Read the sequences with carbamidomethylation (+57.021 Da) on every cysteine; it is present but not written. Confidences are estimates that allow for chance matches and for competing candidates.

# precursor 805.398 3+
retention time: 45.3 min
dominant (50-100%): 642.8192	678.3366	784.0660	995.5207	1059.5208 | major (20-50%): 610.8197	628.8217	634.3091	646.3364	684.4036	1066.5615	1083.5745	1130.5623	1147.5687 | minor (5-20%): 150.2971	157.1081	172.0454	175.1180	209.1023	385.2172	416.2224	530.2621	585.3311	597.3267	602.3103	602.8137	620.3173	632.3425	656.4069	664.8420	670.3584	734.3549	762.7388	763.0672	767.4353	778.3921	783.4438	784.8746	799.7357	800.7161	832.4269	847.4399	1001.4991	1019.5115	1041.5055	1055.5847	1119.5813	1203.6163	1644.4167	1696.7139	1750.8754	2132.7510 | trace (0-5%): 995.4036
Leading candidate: RIDTVVM(ox)STQHAPDIGM(ox)NQLR
Confidence in the match: secure, 99%
PTMs: oxidation on M7 and oxidation on M17
Chemical formula: C99H168N32O34S2
Theoretical neutral mass: 2413.1842 Da
Bond coverage: 11 of 20
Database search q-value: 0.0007
Source protein: Methionine adenosyltransferase (metK, A0A060HM19)
Order taken from the database: R1-D3, T4-V5, S8-T9, P13-D14, G16-L20
Annotation: [(1059.52, "y9"), (995.52, "y9-CH4SO"), (784.07, "p-CH4SO^3+"), (678.34, "b12^2+"), (642.82, "b11^2+"), (1147.57, "b10"), (684.40, "b6"), (1130.56, "y10"), (1066.56, "y10-CH4SO"), (634.31, "y11^2+"), (1083.57, "b10-CH4SO"), (783.44, "y7-CH4SO"), (847.44, "y7"), (385.22, "b3"), (1203.62, "y11-CH4SO"), (1019.51, "b9"), (656.41, "a6"), (209.10, "internal HA"), (416.22, "b7^2+"), (585.33, "b5"), (530.26, "y9^2+"), (1041.51, "y9-H2O"), (602.81, "y11-CH4SO^2+ 13C"), (670.36, "y6-CH4SO"), (734.35, "y6"), (1119.58, "a10"), (602.31, "y11-CH4SO^2+"), (767.44, "b7-CH4SO"), (157.11, "y1-H2O"), (1001.50, "b9-H2O"), (175.12, "y1")]

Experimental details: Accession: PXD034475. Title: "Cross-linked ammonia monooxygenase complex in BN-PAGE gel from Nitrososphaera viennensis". The sample under study is from Nitrososphaera viennensis EN76. Membranes from ultracentrifugation, DDM extraction, BN-PAGE; AMO band cut and cross-linked in-gel with DSSO, trypsin digestion; nano-LC (UltiMate 3000 RSLC) on Q Exactive HF-X, with or without FAIMS at CV -40/-55/-70 V. The sample: strain: EN76; material: membrane protein complex (ammonia monooxygenase band); treatment: DSSO cross-linking; medium: freshwater medium with ammonium chloride and pyruvate, continuous culture; extract: DDM membrane extract, BN-PAGE band 7. Proteolysis was carried out with trypsin. Peptide fragmentation: HCD.